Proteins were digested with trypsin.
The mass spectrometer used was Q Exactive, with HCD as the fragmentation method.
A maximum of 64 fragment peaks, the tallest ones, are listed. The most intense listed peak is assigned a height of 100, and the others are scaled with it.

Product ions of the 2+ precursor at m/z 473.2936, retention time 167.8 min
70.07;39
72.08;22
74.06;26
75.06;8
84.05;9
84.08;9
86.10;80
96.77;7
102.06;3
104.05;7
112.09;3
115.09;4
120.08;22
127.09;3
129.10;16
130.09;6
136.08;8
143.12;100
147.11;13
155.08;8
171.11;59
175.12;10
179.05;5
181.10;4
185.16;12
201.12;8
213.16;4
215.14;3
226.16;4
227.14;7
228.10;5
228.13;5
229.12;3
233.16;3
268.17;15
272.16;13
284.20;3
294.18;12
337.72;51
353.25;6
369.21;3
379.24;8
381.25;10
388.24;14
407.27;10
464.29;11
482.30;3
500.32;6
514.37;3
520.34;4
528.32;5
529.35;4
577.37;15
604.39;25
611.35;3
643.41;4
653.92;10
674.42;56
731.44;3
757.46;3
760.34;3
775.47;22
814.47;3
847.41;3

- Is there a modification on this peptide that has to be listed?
  Negative.

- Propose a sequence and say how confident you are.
  1. GITPGLLFK	very high

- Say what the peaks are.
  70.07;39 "P immonium"
72.08;22 "?"
74.06;26 "T immonium"
75.06;8 "?"
84.05;9 "?"
84.08;9 "K-NH3 immonium"
86.10;80 "L/I immonium"
96.77;7 "?"
102.06;3 "?"
104.05;7 "?"
112.09;3 "?"
115.09;4 "?"
120.08;22 "F immonium"
127.09;3 "internal-PG-CO"
129.10;16 "y1-H2O"
130.09;6 "y1-NH3"
136.08;8 "?"
143.12;100 "a2"
147.11;13 "y1"
155.08;8 "internal-PG"
171.11;59 "b2"
175.12;10 "?"
179.05;5 "?"
181.10;4 "?"
185.16;12 "?"
201.12;8 "?"
213.16;4 "?"
215.14;3 "internal-IT"
226.16;4 "?"
227.14;7 "?"
228.10;5 "?"
228.13;5 "?"
229.12;3 "?"
233.16;3 "?"
268.17;15 "internal-PGL"
272.16;13 "b3"
284.20;3 "internal-GLL"
294.18;12 "y2"
337.72;51 "y6 2+"
353.25;6 "?"
369.21;3 "b4"
379.24;8 "y7-H2O 2+"
381.25;10 "internal-PGLL"
388.24;14 "y7 2+"
407.27;10 "y3"
464.29;11 "precursor-H2O 2+"
482.30;3 "?"
500.32;6 "?"
514.37;3 "?"
520.34;4 "y4"
528.32;5 "internal-PGLLF"
529.35;4 "?"
577.37;15 "y5"
604.39;25 "?"
611.35;3 "?"
643.41;4 "?"
653.92;10 "?"
674.42;56 "y6"
731.44;3 "?"
757.46;3 "y7-H2O"
760.34;3 "?"
775.47;22 "y7"
814.47;3 "?"
847.41;3 "?"

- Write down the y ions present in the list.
  y1, y2, y3, y4, y5, y6 and y7.

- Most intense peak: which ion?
  The ion observed at m/z 143.12 is a2. It represents the first 2 residues (GI), charge 1+, minus CO.

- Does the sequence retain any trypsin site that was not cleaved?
  Missed sites: 0.